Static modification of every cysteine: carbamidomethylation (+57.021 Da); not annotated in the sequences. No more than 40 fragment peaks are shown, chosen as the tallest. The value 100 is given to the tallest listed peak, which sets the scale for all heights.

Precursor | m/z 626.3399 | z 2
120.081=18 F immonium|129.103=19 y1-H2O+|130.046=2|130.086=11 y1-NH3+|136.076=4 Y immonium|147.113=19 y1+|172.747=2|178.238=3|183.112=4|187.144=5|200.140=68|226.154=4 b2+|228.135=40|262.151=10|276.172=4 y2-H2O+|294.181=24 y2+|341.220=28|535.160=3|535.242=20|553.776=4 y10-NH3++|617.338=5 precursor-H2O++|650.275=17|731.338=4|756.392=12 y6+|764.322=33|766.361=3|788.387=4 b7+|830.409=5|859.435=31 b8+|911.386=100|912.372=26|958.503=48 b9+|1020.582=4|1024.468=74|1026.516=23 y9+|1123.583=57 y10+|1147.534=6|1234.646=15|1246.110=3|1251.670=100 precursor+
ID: KPNGVYEAVFK
Match probability: 0.99
Alternatives: none found
Mods: none; Elemental formula: C59H90N14O16; Monoisotopic mass: 1250.6659 Da; Precursor error: -0.5 ppm; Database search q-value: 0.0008; Organism: Trichoplusia ni; Measured neutral mass: 1250.665 Da

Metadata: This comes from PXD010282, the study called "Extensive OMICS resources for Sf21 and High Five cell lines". The study covers Spodoptera frugiperda and Trichoplusia ni. Conditions of this sample: strain: High Five; material: cells; extract: tryptic peptides, high pH reversed-phase prefractionated; method: MaxQuant Andromeda peak list, HCD FTMS. Protease for the digest: trypsin. Fragments with a clear isotope pattern were recalculated as singly charged ions.